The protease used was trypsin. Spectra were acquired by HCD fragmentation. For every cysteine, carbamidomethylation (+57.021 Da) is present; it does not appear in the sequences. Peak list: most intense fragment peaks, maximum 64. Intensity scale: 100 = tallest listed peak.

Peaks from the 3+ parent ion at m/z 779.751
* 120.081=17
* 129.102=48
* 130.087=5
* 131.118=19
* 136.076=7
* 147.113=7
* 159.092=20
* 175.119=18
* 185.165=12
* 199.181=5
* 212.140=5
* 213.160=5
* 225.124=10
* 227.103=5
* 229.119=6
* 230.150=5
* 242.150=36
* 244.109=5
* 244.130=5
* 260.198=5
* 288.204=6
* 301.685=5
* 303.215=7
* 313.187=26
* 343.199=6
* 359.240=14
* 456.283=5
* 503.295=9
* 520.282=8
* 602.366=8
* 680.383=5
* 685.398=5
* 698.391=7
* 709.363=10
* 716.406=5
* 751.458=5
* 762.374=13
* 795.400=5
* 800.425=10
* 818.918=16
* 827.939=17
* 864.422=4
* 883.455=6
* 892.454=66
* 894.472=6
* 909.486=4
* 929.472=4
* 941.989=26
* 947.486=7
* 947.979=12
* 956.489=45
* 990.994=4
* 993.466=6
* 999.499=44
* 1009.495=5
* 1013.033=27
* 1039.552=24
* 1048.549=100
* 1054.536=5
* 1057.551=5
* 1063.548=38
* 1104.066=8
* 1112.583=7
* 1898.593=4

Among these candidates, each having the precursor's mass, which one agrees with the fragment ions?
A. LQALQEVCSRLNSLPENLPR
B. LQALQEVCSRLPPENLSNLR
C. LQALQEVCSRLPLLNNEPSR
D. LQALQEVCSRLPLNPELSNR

LQALQEVCSRLPPENLSNLR, listed as B. The counts of b and y ions that match are 12 for A, 16 for B, 12 for C and 12 for D.

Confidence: 99%
Fragment assignments: {"175.12": "y1+", "288.20": "y2+", "602.37": "y5+", "301.69": "y5++", "716.41": "y6+", "1039.55": "y9+", "520.28": "y9++", "698.39": "y12++", "827.94": "y14++", "892.45": "y15++", "956.49": "y16++", "1013.03": "y17++", "1048.55": "y18++", "1112.58": "y19++", "242.15": "b2+", "313.19": "b3+", "883.46": "y15-H2O++", "947.49": "y16-H2O++", "947.98": "y16-NH3++", "1104.07": "y19-NH3++", "225.12": "b2-NH3+", "227.10": "int(PE)", "229.12": "int(EV)"}